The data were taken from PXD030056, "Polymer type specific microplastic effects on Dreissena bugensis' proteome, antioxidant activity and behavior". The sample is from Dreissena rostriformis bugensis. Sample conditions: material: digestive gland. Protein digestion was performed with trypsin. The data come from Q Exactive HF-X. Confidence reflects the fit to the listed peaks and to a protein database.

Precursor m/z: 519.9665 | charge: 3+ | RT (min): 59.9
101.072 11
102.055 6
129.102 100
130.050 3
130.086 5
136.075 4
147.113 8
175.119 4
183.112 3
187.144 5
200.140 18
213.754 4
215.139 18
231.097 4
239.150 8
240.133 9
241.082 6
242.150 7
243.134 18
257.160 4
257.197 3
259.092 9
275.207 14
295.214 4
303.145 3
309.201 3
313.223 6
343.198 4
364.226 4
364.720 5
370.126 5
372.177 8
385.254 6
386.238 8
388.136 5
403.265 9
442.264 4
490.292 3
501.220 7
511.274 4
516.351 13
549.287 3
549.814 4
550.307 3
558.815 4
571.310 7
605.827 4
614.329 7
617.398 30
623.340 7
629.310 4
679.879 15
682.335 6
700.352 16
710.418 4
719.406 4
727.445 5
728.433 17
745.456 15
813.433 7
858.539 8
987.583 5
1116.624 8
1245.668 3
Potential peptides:
  AKIEEELQTLQKK, high, 99%
Modified residues: none
Elemental formula: C68H120N18O23
Calculated mass: 1556.8774 Da
Matched intensity: 89%
Order taken from the database: A1-K2
Annotated peaks: 129.102 -> y1-H2O, 617.398 -> y5, 200.140 -> b2, 243.134 -> IE internal, 215.139 -> TL internal, 728.433 -> y6-NH3, 700.352 -> b6, 679.879 -> y11 2+, 745.456 -> y6, 275.207 -> y2, 516.351 -> y4, 101.072 -> immonium Q, 259.092 -> EE internal, 403.265 -> y3, 1116.624 -> y9, 147.113 -> y1, 858.539 -> y7, 372.177 -> IEE internal, 386.238 -> y3-NH3, 501.220 -> IEEE internal, 813.433 -> b7, 614.329 -> y10-H2O 2+, 623.340 -> y10 2+, 571.310 -> b5, 242.150 -> LQ internal, 313.223 -> b3, 102.055 -> immonium E, 385.254 -> y3-H2O, 241.082 -> EE-H2O internal, 682.335 -> b6-H2O, 364.720 -> y6-NH3 2+, 727.445 -> y6-H2O, 370.126 -> EEE-H2O internal, 187.144 -> TL-CO internal, 388.136 -> EEE internal, 130.086 -> y1-NH3, 987.583 -> y8, 343.198 -> LQT internal, 257.160 -> QK internal, 558.815 -> y9 2+, 295.214 -> b3-H2O, 549.814 -> y9-H2O 2+, 364.226 -> y6-H2O 2+, 442.264 -> b4, 231.097 -> EE-CO internal, 257.197 -> y2-H2O, 183.112 -> b2-NH3, 1245.668 -> y10, 309.201 -> y5 2+, 550.307 -> y9-NH3 2+